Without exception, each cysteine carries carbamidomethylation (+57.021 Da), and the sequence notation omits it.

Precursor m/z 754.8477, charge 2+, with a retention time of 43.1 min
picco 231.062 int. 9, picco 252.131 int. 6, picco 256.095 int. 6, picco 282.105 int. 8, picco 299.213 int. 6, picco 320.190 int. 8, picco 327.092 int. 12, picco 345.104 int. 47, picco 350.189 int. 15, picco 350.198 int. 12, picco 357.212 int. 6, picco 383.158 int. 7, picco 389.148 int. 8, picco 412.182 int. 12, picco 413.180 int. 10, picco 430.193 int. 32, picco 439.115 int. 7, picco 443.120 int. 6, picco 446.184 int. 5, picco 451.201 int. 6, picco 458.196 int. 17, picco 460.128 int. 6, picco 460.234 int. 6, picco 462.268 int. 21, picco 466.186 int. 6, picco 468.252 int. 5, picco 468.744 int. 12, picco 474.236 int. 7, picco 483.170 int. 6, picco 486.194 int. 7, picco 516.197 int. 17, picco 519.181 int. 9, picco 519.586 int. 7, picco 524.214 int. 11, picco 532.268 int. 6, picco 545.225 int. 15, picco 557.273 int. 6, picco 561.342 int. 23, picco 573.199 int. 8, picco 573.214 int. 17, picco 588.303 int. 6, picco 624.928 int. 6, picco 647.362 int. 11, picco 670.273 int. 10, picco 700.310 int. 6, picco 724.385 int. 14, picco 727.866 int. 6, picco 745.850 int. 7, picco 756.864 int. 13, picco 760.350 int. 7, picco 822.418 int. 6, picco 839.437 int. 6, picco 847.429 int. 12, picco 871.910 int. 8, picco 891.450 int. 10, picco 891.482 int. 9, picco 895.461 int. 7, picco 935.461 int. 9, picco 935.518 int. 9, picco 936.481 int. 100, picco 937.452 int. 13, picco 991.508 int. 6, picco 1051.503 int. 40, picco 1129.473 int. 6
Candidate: GGDDLDPN[+0.9840]YVLSSR
Est. probability: 50%
Alternative assignments: GGDDLDPN[+0.9840]YVISSR (50%)
The I/L forms fit the peaks equally well.
Labelled peaks, taking the likeliest candidate:
mz,ion
231.062,internal-DD
327.092,b4-H2O+
345.104,b4+
430.193,a5+
458.196,b5+
460.234,y8-NH3++
462.268,y4+
468.744,y8++
545.225,a6+
561.342,y5+
573.214,b6+
588.303,internal-PN[+0.9840]YVL
670.273,b7+
724.385,y6+
745.850,p-H2O++
839.437,y7+
936.481,y8+
1051.503,y9+

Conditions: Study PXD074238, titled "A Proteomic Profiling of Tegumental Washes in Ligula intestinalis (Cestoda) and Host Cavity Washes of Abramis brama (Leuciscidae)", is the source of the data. Sample details: extract: PBS wash with protease inhibitors. Digestion was done with trypsin. The measurements were made on timsTOF Pro.